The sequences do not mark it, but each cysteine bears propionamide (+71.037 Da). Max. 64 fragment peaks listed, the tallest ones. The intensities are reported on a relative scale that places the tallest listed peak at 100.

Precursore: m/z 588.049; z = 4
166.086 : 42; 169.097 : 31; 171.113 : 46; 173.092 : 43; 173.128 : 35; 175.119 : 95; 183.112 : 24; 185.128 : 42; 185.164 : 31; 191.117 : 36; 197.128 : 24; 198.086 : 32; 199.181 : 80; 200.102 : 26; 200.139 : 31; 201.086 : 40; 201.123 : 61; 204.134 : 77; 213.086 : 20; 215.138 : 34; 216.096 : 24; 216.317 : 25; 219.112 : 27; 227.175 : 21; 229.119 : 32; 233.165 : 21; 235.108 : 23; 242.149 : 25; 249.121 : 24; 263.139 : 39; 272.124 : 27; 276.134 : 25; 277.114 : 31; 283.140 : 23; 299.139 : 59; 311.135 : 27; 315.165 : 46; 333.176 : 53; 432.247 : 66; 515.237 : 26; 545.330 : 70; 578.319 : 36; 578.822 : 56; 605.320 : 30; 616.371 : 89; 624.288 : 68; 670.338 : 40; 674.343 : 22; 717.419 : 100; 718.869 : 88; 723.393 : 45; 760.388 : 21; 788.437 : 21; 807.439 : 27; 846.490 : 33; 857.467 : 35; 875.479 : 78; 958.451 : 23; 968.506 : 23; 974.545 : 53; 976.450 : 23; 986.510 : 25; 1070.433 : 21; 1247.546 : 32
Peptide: AFHKFEDTAEAVQSATALVEGK
Est. probability: 0.99
Lower-ranked matches: nothing close
PTMs: none | Calculated monoisotopic mass: 2348.1648 Da | Share of listed intensity explained: 41% | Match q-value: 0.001 | Protein: Nop domain-containing protein (PANT1444_LOCUS20872, A0A7S0NG10) | Neutral mass: 2348.167 Da | Stretches of unproven order: A1-F2, H3-E6, D7-T8, A9-A11, V12-Q13, G21-K22
Ion assignments:
166.086 : 42 (n/a); 169.097 : 31 (n/a); 171.113 : 46 (n/a); 173.092 : 43 (n/a); 173.128 : 35 (n/a); 175.119 : 95 (n/a); 183.112 : 24 (n/a); 185.128 : 42 (n/a); 185.164 : 31 (n/a); 191.117 : 36 (a2); 197.128 : 24 (n/a); 198.086 : 32 (n/a); 199.181 : 80 (n/a); 200.102 : 26 (n/a); 200.139 : 31 (n/a); 201.086 : 40 (n/a); 201.123 : 61 (n/a); 204.134 : 77 (y2); 213.086 : 20 (n/a); 215.138 : 34 (n/a); 216.096 : 24 (n/a); 216.317 : 25 (n/a); 219.112 : 27 (b2); 227.175 : 21 (n/a); 229.119 : 32 (n/a); 233.165 : 21 (n/a); 235.108 : 23 (n/a); 242.149 : 25 (n/a); 249.121 : 24 (n/a); 263.139 : 39 (n/a); 272.124 : 27 (int. AEA); 276.134 : 25 (n/a); 277.114 : 31 (n/a); 283.140 : 23 (n/a); 299.139 : 59 (n/a); 311.135 : 27 (n/a); 315.165 : 46 (y3-H2O); 333.176 : 53 (y3); 432.247 : 66 (y4); 515.237 : 26 (b9-H2O(2+)); 545.330 : 70 (y5); 578.319 : 36 (y12-H2O(2+)); 578.822 : 56 (y12-NH3(2+)); 605.320 : 30 (n/a); 616.371 : 89 (y6); 624.288 : 68 (b11(2+)); 670.338 : 40 (n/a); 674.343 : 22 (n/a); 717.419 : 100 (y7); 718.869 : 88 (n/a); 723.393 : 45 (n/a); 760.388 : 21 (b6); 788.437 : 21 (y8); 807.439 : 27 (n/a); 846.490 : 33 (n/a); 857.467 : 35 (y9-H2O); 875.479 : 78 (y9); 958.451 : 23 (b8-H2O); 968.506 : 23 (n/a); 974.545 : 53 (n/a); 976.450 : 23 (b8); 986.510 : 25 (y10-NH3); 1070.433 : 21 (n/a); 1247.546 : 32 (b11)

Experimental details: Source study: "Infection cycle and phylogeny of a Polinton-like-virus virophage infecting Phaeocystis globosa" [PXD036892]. Recorded for this sample: method: Q Exactive HF. Protease used: trypsin. Peptides were fragmented with HCD.